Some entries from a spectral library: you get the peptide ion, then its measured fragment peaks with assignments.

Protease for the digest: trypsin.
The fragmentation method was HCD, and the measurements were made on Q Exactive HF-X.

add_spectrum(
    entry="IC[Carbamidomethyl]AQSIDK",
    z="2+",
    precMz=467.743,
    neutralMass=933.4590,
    ions=[(110.0731,24),(120.0826,18),(129.1041,100,"y1-H2O"),(130.0882,43,"y1-NH3"),(131.1197,40),(136.0774,20),(147.1148,61,"y1"),(157.1109,11),(169.1360,17),(175.1216,24),(183.1154,13),(186.0899,12),(197.1309,22),(201.1261,17),(246.1307,14,"a2"),(248.1635,14),(257.0993,14),(260.2003,29),(262.1430,19,"y2"),(267.1196,18),(274.1259,26,"b2"),(375.2292,11,"y3"),(411.2002,13,"y7++"),(437.2661,13),(458.2539,22),(458.7519,27),(459.2537,28),(462.2630,31,"y4"),(564.3306,20),(578.3285,15),(579.8427,15),(590.3221,14,"y5"),(606.8419,10),(614.8522,20),(619.8411,11),(628.8519,14),(645.3619,23),(661.3600,86,"y6"),(778.4202,14),(821.3937,85,"y7")]
)
Chance of being right: 99%